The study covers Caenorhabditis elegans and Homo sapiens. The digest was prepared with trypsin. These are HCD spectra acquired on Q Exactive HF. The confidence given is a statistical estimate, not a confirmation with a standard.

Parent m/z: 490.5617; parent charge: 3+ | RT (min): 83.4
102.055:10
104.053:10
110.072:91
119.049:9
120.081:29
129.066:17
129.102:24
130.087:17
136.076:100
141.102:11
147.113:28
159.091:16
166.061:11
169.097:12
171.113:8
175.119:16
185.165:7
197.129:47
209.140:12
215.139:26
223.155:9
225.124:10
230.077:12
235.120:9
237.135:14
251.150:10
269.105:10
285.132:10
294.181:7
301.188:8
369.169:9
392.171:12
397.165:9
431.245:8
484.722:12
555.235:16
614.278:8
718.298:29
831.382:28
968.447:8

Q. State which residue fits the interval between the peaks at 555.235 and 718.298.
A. Here the gap is 163.063, a match for tyrosine (Y) with its residue mass of 163.063.

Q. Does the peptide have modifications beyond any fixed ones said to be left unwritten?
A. Yes, carbamidomethylation on C11.

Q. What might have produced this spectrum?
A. EIGAMHLYYGC[Carbamidomethyl]R, very high, 99%

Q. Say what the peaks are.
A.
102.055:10 a1
104.053:10 Imm-M
110.072:91 Imm-H
119.049:9 n/a
120.081:29 n/a
129.066:17 int. GA
129.102:24 n/a
130.087:17 n/a
136.076:100 Imm-Y
141.102:11 n/a
147.113:28 n/a
159.091:16 n/a
166.061:11 n/a
169.097:12 n/a
171.113:8 int. IG
175.119:16 y1
185.165:7 n/a
197.129:47 n/a
209.140:12 n/a
215.139:26 a2
223.155:9 int. HL-CO
225.124:10 b2-H2O
230.077:12 n/a
235.120:9 n/a
237.135:14 n/a
251.150:10 int. HL
269.105:10 int. MH
285.132:10 n/a
294.181:7 n/a
301.188:8 n/a
369.169:9 n/a
392.171:12 y3
397.165:9 int. GAMH
431.245:8 n/a
484.722:12 y7++
555.235:16 y4
614.278:8 y10++
718.298:29 y5
831.382:28 y6
968.447:8 y7

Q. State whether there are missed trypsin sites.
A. No, none.

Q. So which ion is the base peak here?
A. m/z 136.076 is assigned as Imm-Y, that is, the immonium ion of tyrosine.

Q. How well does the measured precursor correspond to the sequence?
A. From the calculated m/z, 490.5603, an error of +2.8 ppm follows.

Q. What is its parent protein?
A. NADPH--cytochrome P450 reductase (emb-8, Q09590, Caenorhabditis elegans), residues 541 to 552.